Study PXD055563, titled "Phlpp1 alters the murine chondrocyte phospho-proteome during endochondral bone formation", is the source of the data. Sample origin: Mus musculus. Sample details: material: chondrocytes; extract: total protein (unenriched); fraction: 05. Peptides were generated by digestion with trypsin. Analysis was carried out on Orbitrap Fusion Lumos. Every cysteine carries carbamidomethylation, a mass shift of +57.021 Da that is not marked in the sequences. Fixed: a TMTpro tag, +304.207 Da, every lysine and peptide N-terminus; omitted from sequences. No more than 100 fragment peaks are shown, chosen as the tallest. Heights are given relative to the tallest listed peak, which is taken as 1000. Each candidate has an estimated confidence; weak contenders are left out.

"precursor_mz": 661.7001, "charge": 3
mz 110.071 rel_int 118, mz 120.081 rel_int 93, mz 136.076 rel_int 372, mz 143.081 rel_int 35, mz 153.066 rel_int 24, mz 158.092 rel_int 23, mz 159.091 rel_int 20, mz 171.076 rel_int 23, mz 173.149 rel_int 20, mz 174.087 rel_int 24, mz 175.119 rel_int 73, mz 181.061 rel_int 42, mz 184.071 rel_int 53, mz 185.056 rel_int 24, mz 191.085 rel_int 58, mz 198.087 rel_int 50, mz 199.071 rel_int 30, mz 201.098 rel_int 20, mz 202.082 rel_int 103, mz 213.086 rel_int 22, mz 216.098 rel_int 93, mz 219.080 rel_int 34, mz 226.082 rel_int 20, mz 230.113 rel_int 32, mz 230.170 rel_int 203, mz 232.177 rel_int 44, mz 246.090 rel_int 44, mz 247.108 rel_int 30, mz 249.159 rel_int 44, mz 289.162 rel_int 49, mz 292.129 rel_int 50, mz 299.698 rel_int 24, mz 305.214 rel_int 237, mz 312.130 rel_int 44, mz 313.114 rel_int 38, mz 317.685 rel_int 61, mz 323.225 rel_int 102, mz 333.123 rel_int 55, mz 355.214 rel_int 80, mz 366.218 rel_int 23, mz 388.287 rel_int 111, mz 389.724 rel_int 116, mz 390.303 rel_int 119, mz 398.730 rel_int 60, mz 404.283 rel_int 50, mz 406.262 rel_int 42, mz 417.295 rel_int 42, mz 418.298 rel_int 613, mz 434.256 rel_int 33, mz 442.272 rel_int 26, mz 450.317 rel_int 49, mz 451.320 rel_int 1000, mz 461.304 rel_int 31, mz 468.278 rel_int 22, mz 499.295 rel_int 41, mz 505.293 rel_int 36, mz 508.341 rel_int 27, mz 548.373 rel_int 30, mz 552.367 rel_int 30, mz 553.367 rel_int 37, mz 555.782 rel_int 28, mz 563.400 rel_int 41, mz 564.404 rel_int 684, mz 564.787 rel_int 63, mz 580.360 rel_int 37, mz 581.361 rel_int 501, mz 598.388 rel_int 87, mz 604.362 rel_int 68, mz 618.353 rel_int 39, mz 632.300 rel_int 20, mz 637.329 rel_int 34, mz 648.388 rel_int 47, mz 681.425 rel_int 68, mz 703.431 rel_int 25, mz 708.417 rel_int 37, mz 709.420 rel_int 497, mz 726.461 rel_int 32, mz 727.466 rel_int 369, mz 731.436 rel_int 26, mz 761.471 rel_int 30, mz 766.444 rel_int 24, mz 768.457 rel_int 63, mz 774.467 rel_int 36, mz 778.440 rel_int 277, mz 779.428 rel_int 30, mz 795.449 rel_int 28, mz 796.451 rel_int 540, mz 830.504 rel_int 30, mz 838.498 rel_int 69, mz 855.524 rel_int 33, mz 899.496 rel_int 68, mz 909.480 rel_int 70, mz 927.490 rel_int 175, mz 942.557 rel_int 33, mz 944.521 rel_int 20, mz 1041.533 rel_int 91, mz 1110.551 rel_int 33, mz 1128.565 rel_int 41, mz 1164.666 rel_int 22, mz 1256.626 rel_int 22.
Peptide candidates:
1. LYQSMNSQYLK: 99%
Formula: C77[13C]14H145N17[15N]4O25S | Calculated monoisotopic mass: 1982.0792 Da | Explained intensity: 70% | Protein: Lysosomal protective protein (Ctsa, P16675) | Position in protein: 367-377 | Organism: Mus musculus | Observed mass: 1982.078 Da | Residues the ladder does not order: none
Identified fragments:
136.08 immonium Y
174.09 internal-NS-CO
184.07 internal-NS-H2O
191.09 internal-SM-CO
198.09 internal-QS-H2O
202.08 internal-NS
216.10 internal-QS
219.08 internal-SM
246.09 internal-MN
292.13 internal-YQ
305.21 whole tag
333.12 internal-SMN
390.30 a1
418.30 b1
451.32 y1
553.37 a2
564.40 y2
581.36 b2
681.43 a3
709.42 b3
727.47 y3
768.46 a4
778.44 b4-H2O
779.43 b4-NH3
796.45 b4
838.50 y4-NH3
855.52 y4
899.50 a5
909.48 b5-H2O
927.49 b5
942.56 y5
1041.53 b6
1110.55 b7-H2O
1128.57 b7
1256.63 b8